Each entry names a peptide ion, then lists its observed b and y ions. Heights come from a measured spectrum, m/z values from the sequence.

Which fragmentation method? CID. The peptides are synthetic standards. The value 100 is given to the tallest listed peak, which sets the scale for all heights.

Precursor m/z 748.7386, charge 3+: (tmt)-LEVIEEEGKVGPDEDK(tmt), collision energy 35
343.254	5	b1
376.276	32	y1
416.716	20	y5^2+
445.227	4	y6^2+
472.297	6	b2
491.303	8	y2
494.761	4	y7^2+
558.809	8	y8^2+
571.365	13	b3
587.319	22	y9^2+
620.345	28	y3
628.850	6	b9^2+
651.841	8	y10^2+
678.385	61	b10^2+
684.449	34	b4
706.895	20	b11^2+
716.362	83	y11^2+
735.372	8	y4
755.422	1	b12^2+
780.883	3	y12^2+
812.935	12	b13^2+
813.492	33	b5
832.425	38	y5
837.425	8	y13^2+
877.456	5	b14^2+
886.959	7	y14^2+
889.446	100	y6
934.970	16	b15^2+
942.535	28	b6
951.481	5	y15^2+
988.515	30	y7
1071.577	28	b7
1116.610	1	y8
1128.599	28	b8
1173.631	2	y9
1256.694	7	b9
1355.762	1	b10

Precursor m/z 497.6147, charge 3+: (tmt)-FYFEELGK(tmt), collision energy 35
217.152	2	y2^2+
273.694	3	y3^2+
338.216	2	y4^2+
376.276	18	y1
377.239	3	b1
402.737	2	y5^2+
433.297	100	y2
476.271	4	y6^2+
540.302	13	b2
546.381	27	y3
675.424	11	y4
687.370	6	b3
816.413	5	b4
945.456	1	b5

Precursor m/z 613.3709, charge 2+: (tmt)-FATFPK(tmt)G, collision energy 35
377.239	37	b1
425.255	1	y6^2+
433.297	5	y2
448.276	37	b2
530.350	100	y3
549.323	37	b3
575.855	40	b6^2+
677.418	34	y4
696.392	43	b4
778.466	39	y5
793.445	2	b5
849.503	47	y6

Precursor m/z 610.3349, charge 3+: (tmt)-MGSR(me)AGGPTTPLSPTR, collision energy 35
175.119	5	y1
230.629	11	y4^2+
287.171	1	y5^2+
335.698	4	y6^2+
338.194	9	b4^2+
361.211	7	b1
373.219	12	y3
386.222	3	y7^2+
402.223	5	b6^2+
418.232	5	b2
430.734	9	b7^2+
460.251	17	y4
479.261	4	b8^2+
485.272	6	y9^2+
505.264	10	b3
513.783	2	y10^2+
529.784	9	b9^2+
542.293	4	y11^2+
573.336	14	y5
577.812	18	y12^2+
580.308	58	b10^2+
628.835	5	b11^2+
662.870	1	y13^2+
670.388	94	y6
675.381	2	b4
685.377	61	b12^2+
706.386	12	y14^2+
728.893	100	b13^2+
734.897	17	y15^2+
746.418	2	b5
771.436	19	y7
777.419	3	b14^2+
803.440	2	b6
827.943	49	b15^2+
860.461	3	b7
872.484	8	y8
969.536	12	y9
1026.558	2	y10
1058.561	1	b9
1083.579	9	y11
1154.616	8	y12
1159.609	7	b10
1456.778	1	b13

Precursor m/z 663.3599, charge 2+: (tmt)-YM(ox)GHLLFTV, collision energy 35
219.134	3	y2
365.218	1	y6^2+
366.202	6	y3
367.678	17	b4^2+
393.234	3	b1
424.220	51	b5^2+
467.247	17	y8^2+
479.286	3	y4
480.762	100	b6^2+
540.269	40	b2
554.297	94	b7^2+
592.370	3	y5
597.290	3	b3
604.820	69	b8^2+
734.349	15	b4
847.433	22	b5
960.517	29	b6
1107.586	4	b7

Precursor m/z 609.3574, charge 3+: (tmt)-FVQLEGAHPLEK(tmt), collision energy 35
358.231	13	y4^2+
376.276	8	y1
377.239	4	b1
426.761	6	y5^2+
476.307	3	b2
490.790	15	y7^2+
505.318	13	y2
555.311	2	y8^2+
556.309	49	b8^2+
618.402	7	y3
661.377	4	b10^2+
715.455	100	y4
717.450	8	b4
725.417	2	y11^2+
725.898	6	b11^2+
846.492	14	b5
852.514	2	y5
903.514	6	b6
974.551	38	b7
1111.610	5	b8

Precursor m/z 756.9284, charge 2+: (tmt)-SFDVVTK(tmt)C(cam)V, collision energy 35
317.202	7	b1
464.271	6	b2
579.298	100	b3
618.374	40	b7^2+
635.375	11	y3
678.366	25	b4
698.389	32	b8^2+
736.422	31	y4
777.434	17	b5
835.491	26	y5
878.482	6	b6
934.559	83	y6
1049.586	14	y7
1196.655	12	y8

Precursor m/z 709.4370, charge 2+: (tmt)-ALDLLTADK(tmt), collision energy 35
301.207	13	b1
376.276	63	y1
414.291	10	b2
491.303	12	y2
529.318	100	b3
562.340	18	y3
642.402	29	b4
663.387	37	y4
755.486	30	b5
776.472	23	y5
856.534	12	b6
889.556	68	y6
927.571	7	b7
1004.583	17	y7
1042.598	58	b8
1117.667	12	y8

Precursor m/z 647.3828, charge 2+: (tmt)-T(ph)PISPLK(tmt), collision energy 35
376.276	4	y1
411.184	45	b1
489.360	1	y2
586.413	19	y3
621.321	5	b3
673.445	10	y4
883.581	100	y6
918.490	2	b6

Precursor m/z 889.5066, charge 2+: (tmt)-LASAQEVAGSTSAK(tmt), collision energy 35
343.254	23	b1
376.276	29	y1
414.291	33	b2
447.313	15	y2
475.279	1	y8^2+
501.323	27	b3
534.345	21	y3
572.361	30	b4
603.830	2	y10^2+
635.393	27	y4
682.865	2	y12^2+
700.419	34	b5
718.383	2	y13^2+
722.425	20	y5
779.446	87	y6
829.462	86	b6
850.483	100	y7
928.530	76	b7
949.552	57	y8
999.567	57	b8
1056.589	19	b9
1078.594	35	y9
1143.621	16	b10
1206.653	35	y10
1244.668	5	b11
1277.690	21	y11
1331.700	5	b12
1364.722	27	y12
1402.738	6	b13
1435.759	25	y13

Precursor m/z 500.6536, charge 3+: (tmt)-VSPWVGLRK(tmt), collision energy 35
188.642	6	y1^2+
329.239	18	b1
351.745	6	y4^2+
376.276	38	y1
401.279	6	y5^2+
416.271	24	b2
494.319	15	y6^2+
513.323	3	b3
542.845	35	y7^2+
562.843	24	b8^2+
586.361	100	y8^2+
699.403	47	b4
702.482	6	y4
798.471	18	b5
855.493	15	b6
968.577	3	b7

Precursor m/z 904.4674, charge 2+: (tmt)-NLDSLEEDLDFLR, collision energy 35
288.203	1	y2
344.213	17	b1
435.271	65	y3
457.297	12	b2
550.298	4	y4
572.324	100	b3
659.356	15	b4
663.382	87	y5
772.440	22	b5
778.409	17	y6
907.452	6	y7
1030.525	17	b7
1036.495	10	y8
1145.552	82	b8
1149.579	8	y9
1236.611	89	y10
1258.636	7	b9
1351.638	16	y11
1373.663	61	b10
1464.722	10	y12
1520.732	8	b11
1633.816	10	b12

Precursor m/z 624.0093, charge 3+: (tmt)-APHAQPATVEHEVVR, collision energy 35
251.653	2	y4^2+
268.163	25	b3^2+
274.187	2	y2
301.207	10	b1
303.682	34	b4^2+
320.182	3	y5^2+
367.711	91	b5^2+
373.256	5	y3
384.704	1	y6^2+
398.260	9	b2
416.237	8	b6^2+
434.238	5	y7^2+
451.756	20	b7^2+
484.762	7	y8^2+
502.298	8	y4
520.280	3	y9^2+
535.319	26	b3
551.814	5	b9^2+
568.807	100	y10^2+
606.356	43	b4
616.335	10	b10^2+
632.836	2	y11^2+
639.357	19	y5
668.354	21	y12^2+
684.865	7	b11^2+
734.415	51	b5
736.884	2	y13^2+
749.386	12	b12^2+
768.400	18	y6
785.410	19	y14^2+
798.920	5	b13^2+
848.454	18	b14^2+
867.468	15	y7
902.505	3	b7
968.516	14	y8
1003.552	1	b8
1039.553	6	y9
1102.621	1	b9
1136.606	44	y10
1264.664	1	y11

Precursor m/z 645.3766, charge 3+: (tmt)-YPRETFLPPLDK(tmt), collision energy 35
323.697	4	b3^2+
351.223	18	y4^2+
376.276	57	y1
388.219	5	b4^2+
393.234	9	b1
399.750	100	y5^2+
438.742	3	b5^2+
490.286	7	b2
491.303	26	y2
512.277	20	b6^2+
529.826	1	y7^2+
568.819	90	b7^2+
604.387	18	y3
617.345	61	b8^2+
665.871	6	b9^2+
701.440	57	y4
722.922	10	y10^2+
771.448	21	y11^2+
779.927	87	b11^2+
798.492	62	y5
911.576	4	y6
1023.546	7	b6
1058.645	1	y7
1136.630	41	b7
1159.692	2	y8
1288.735	1	y9